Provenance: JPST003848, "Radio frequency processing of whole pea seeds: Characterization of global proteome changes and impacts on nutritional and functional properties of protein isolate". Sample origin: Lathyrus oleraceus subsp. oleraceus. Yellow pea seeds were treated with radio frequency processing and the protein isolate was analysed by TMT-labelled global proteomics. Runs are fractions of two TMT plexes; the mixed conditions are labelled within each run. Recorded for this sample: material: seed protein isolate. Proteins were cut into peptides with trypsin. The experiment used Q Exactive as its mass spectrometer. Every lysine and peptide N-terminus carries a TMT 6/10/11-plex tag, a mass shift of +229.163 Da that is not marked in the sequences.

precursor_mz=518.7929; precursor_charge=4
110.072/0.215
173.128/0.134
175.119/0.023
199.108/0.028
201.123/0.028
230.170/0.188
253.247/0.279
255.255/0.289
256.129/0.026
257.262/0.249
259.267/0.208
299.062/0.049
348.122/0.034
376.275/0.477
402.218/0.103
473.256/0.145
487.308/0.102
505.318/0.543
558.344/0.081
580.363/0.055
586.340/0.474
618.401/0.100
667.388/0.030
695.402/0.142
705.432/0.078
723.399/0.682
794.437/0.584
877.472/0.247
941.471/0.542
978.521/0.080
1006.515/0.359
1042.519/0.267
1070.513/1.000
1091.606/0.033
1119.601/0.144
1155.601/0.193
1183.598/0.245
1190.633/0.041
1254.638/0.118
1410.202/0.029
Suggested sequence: GDALHAM(+15.99)ELALSLEK [confident, 99%]
PTMs: oxidation on M7
Molecular formula: C85[13C]8H156N20[15N]2O28S
Precursor error: +1.7 ppm
Backbone bonds with an ion: 13 of 14
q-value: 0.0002
Residues whose order the peaks leave open: G1-D2
Fragment annotation: [(376.28, "y1"), (505.32, "y2"), (618.40, "y3"), (705.43, "y4"), (402.22, "b2"), (473.26, "b3"), (586.34, "b4"), (723.40, "b5"), (794.44, "b6"), (941.47, "b7"), (1070.51, "b8"), (1183.60, "b9"), (1254.64, "b10"), (487.31, "y2-H2O"), (877.47, "b7-CH4SO"), (1006.52, "b8-CH4SO"), (1119.60, "b9-CH4SO"), (1190.63, "b10-CH4SO"), (558.34, "a4"), (695.40, "a5"), (1042.52, "a8"), (1155.60, "a9"), (173.13, "int LS-CO"), (201.12, "int LS"), (348.12, "int AM(+15.99)E"), (110.07, "imm H"), (230.17, "intact tag")]